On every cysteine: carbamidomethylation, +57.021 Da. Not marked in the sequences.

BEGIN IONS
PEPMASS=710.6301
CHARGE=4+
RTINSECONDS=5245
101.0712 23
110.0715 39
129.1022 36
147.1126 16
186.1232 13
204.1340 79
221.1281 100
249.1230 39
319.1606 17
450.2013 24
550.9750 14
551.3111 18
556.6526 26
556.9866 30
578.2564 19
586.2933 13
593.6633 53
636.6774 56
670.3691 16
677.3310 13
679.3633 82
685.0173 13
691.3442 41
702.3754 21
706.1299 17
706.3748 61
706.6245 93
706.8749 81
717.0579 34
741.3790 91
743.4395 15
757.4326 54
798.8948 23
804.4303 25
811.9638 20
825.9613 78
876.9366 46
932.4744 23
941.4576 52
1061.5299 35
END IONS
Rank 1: LPERLVHSRPLSQHQEQIIQMN[+0.9840]GK
Posterior probability: 0.90
PTMs: deamidation on N22
Calculated mass: 2838.4923 Da
Share of listed intensity explained: 66%
From protein: Protein piccolo (PCLO, Q9Y6V0)
Neutral mass: 2838.491 Da
Order not fixed by the main ion series: L1-Q13
Assignments:
m/z 147.1126: y1
m/z 204.1340: y2
m/z 319.1606: y3
m/z 450.2013: y4
m/z 578.2564: y5
m/z 691.3442: y6
m/z 804.4303: y7
m/z 1061.5299: y9
m/z 757.4326: b13(2+)
m/z 825.9613: b14(2+)
m/z 550.9750: b14(3+)
m/z 593.6633: b15(3+)
m/z 636.6774: b16(3+)
m/z 679.3633: b17(3+)
m/z 717.0579: b18(3+)
m/z 129.1022: y1-H2O
m/z 186.1232: y2-H2O
m/z 586.2933: y10-H2O(2+)
m/z 706.1299: prec-H2O(4+)
m/z 706.3748: prec-NH3(4+)
m/z 101.0712: imm. Q
m/z 110.0715: imm. H
m/z 551.3111: b14(3+) M+1
m/z 706.6245: prec-NH3(4+) M+1
m/z 706.8749: prec-NH3(4+) M+2

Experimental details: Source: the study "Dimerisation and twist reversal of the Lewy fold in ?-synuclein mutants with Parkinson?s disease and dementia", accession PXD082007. Organism of origin: Homo sapiens. Digestion protease: trypsin. MS/MS fragmentation: HCD.